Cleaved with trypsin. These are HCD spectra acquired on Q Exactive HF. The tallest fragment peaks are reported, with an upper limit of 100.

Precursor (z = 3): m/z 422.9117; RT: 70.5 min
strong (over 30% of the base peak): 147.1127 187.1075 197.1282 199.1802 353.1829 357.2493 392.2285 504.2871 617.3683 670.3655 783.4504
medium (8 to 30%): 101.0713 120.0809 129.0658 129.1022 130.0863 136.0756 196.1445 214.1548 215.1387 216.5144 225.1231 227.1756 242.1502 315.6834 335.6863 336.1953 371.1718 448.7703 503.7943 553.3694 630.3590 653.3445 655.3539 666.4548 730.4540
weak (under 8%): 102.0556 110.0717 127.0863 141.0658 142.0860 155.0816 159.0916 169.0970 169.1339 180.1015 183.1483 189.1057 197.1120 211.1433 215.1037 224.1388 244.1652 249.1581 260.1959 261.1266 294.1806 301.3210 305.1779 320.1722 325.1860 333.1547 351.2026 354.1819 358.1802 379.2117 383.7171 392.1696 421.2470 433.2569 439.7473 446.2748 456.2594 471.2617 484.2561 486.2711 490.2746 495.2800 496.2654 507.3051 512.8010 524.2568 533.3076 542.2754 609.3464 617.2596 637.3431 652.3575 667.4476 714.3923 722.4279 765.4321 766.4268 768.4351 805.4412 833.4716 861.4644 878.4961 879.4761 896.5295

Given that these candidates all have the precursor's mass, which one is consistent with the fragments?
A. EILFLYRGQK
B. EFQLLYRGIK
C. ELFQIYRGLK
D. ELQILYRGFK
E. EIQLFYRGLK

ELQILYRGFK (D).

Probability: 0.99
Explained peaks:
101.0713: immonium Q
102.0556: a1
120.0809: immonium F
129.1022: y1-H2O
130.0863: y1-NH3
136.0756: immonium Y
147.1127: y1
215.1387: a2
225.1231: b2-H2O
294.1806: y2
335.6863: y5^2
351.2026: y3
353.1829: b3-H2O
383.7171: y6-NH3^2
392.2285: y6^2
433.2569: internal LYR
448.7703: y7^2
490.2746: y4-NH3
504.2871: y8-NH3^2
507.3051: y4
512.8010: y8^2
524.2568: internal YRGF
653.3445: y5-NH3
670.3655: y5
766.4268: y6-NH3
783.4504: y6
896.5295: y7